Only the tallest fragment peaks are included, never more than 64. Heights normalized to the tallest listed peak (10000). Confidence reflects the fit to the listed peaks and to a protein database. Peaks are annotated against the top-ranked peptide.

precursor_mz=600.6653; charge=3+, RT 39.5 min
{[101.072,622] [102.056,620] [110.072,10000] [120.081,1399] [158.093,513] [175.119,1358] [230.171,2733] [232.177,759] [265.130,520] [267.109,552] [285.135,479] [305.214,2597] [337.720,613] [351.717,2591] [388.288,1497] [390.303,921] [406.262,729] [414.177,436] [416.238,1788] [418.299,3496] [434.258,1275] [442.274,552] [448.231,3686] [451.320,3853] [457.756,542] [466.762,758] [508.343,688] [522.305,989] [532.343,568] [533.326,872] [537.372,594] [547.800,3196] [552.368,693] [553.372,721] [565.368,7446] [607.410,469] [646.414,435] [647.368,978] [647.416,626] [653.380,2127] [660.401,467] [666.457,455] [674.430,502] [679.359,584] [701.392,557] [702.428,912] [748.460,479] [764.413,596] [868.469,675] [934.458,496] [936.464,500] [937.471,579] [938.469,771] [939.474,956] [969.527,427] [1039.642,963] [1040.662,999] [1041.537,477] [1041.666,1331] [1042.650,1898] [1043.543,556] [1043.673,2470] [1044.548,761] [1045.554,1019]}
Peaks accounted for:
ion	m/z
Q immonium	101.072
E immonium	102.056
H immonium	110.072
F immonium	120.081
internal HE	267.109
internal FH	285.135
cleaved tag	305.214
b3²⁺	351.717
a1	390.303
internal FHE	414.177
b4²⁺	416.238
b1	418.299
y1	451.320
b5-H2O²⁺	457.756
b5²⁺	466.762
a2	537.372
b2	565.368
y3	653.380
a3	674.430
b3	702.428
y4-NH3	764.413
y5	868.469
y6	969.527
Potential peptides: {"(+304.21)-IFHETSQSDK(+304.21)": "99%"}
Elemental formula: C67[13C]14H128N16[15N]4O25

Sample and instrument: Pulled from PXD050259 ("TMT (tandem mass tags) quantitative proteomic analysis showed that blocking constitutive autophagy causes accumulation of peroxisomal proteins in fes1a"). The analysed material came from Arabidopsis thaliana. Sample details: material: seedlings; medium: MS solid medium. Digested with trypsin. How were the spectra acquired? On Q Exactive HF, using HCD.